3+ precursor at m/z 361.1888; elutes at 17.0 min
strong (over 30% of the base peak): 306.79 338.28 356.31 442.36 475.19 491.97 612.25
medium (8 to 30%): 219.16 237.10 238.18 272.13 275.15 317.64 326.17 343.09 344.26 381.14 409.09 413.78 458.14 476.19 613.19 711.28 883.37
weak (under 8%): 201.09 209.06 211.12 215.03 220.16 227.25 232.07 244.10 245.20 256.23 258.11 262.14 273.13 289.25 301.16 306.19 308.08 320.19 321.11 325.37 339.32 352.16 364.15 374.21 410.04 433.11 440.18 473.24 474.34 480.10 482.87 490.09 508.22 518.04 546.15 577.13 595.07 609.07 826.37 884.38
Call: VVGDVHHYR, confident
Monoisotopic mass: 1080.5465 Da; Share of listed intensity explained: 66%; Taxon: Bacillus subtilis; Precursor neutral mass: 1080.545 Da; Order taken from the database: Y8-R9
Matched peaks: {"b3": 256.23, "y4^2": 306.79, "y2-NH3": 321.11, "y2": 338.28, "y5^2": 356.31, "y6^2": 413.78, "y7^2": 442.36, "y3-NH3": 458.14, "y3": 475.19, "y3 isotope": 476.19, "y8^2": 491.97, "y4": 612.25, "y4 isotope": 613.19, "y5": 711.28, "y6": 826.37, "y7": 883.37, "y7 isotope": 884.38}

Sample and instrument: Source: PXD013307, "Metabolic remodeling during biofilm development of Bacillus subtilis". The origin of the sample is Bacillus subtilis subsp. subtilis NCIB 3610 = ATCC 6051 = DSM 10. Experimental condition: strain: NCIB 3610; material: pellicle biofilm cells; time: 28 h. The protease here was trypsin. Fragmentation by HCD. Fragment masses are of low resolution, good to about 0.5 m/z.